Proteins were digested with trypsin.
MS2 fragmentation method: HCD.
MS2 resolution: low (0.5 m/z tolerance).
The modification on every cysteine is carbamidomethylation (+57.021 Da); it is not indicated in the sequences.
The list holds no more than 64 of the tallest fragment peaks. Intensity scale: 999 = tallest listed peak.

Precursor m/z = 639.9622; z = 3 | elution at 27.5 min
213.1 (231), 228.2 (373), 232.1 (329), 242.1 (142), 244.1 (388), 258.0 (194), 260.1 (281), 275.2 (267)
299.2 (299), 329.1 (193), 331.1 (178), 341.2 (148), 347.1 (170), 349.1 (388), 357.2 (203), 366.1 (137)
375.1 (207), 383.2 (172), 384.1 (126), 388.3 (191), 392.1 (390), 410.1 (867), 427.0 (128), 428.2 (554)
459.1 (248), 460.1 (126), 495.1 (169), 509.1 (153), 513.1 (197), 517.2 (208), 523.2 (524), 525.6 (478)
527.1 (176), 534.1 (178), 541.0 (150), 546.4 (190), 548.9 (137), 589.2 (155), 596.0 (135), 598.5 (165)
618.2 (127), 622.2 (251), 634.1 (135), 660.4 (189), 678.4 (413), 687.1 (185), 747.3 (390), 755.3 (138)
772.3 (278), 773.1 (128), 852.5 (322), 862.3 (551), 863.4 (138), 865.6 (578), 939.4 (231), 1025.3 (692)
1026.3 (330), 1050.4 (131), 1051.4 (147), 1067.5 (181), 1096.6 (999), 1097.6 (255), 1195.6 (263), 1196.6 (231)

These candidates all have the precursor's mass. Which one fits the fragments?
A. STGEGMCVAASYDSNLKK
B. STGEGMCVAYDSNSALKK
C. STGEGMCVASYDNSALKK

B
Matched ions (b and y): 14 for A, 18 for B and 16 for C.

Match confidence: near certain
Explained peaks: 275.2: y2 +KK | 388.3: y3 +L | 459.1: y4 +A | 546.4: y5 +S | 660.4: y6 +N | 747.3: y7 +S | 862.3: y8 +D | 1025.3: y9 +Y | 513.1: y9 2+ | 1096.6: y10 +A | 548.9: y10 2+ | 1195.6: y11 +V | 598.5: y11 2+ | 678.4: y12 2+ +C | 772.3: y14 2+ +GM | 865.6: y16 2+ +GE | 375.1: b4 | 687.1: b13 2+ | 258.0: y2-NH3 | 347.1: a4 | 634.1: prec-H2O 3+ | 863.4: y8 M+1 | 1026.3: y9 M+1 | 1097.6: y10 M+1 | 1196.6: y11 M+1